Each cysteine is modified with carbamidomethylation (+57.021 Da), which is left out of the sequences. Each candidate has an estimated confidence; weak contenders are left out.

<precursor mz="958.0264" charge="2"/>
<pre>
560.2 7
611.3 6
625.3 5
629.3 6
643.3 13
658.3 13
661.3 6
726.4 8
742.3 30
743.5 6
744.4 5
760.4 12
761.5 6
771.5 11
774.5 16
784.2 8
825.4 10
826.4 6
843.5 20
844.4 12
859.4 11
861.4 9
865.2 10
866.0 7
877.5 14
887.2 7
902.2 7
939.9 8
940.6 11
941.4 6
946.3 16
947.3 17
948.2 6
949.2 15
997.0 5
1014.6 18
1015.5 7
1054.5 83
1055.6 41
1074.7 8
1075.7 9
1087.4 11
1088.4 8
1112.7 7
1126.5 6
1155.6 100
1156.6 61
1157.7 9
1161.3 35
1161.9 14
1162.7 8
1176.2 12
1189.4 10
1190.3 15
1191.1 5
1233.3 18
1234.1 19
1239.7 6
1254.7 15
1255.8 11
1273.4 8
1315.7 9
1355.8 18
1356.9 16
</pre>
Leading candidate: LMSEVTVTPSVLPVVTDK
Posterior probability: 0.90
Molecular formula: C85H147N19O28S
Precursor error: -0.1 ppm
Share of listed intensity explained: 55%
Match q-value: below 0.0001
Observed mass: 1914.038 Da
Identified fragments: 560.2 = b5 | 643.3 = b6-18 | 658.3 = y6 | 661.3 = b6 | 742.3 = b7-18 | 743.5 = b7-18 isotope | 760.4 = b7 | 761.5 = b7 isotope | 771.5 = y7 | 843.5 = b8-18 | 844.4 = b8-18 isotope | 861.4 = b8 | 949.2 = prec-18^2 | 1054.5 = y10 | 1055.6 = y10 isotope | 1126.5 = b11-18 | 1155.6 = y11 | 1156.6 = y11 isotope | 1239.7 = b12-18 | 1254.7 = y12 | 1255.8 = y12 isotope | 1355.8 = y13 | 1356.9 = y13 isotope

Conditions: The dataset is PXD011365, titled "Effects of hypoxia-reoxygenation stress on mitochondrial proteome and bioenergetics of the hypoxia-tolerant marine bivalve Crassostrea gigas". Organism: Magallana gigas. The sample: material: gill mitochondria; extract: phosphoprotein-enriched mitochondrial proteins. Protein cleavage by trypsin. The fragment scans are low resolution (about ±0.5 m/z).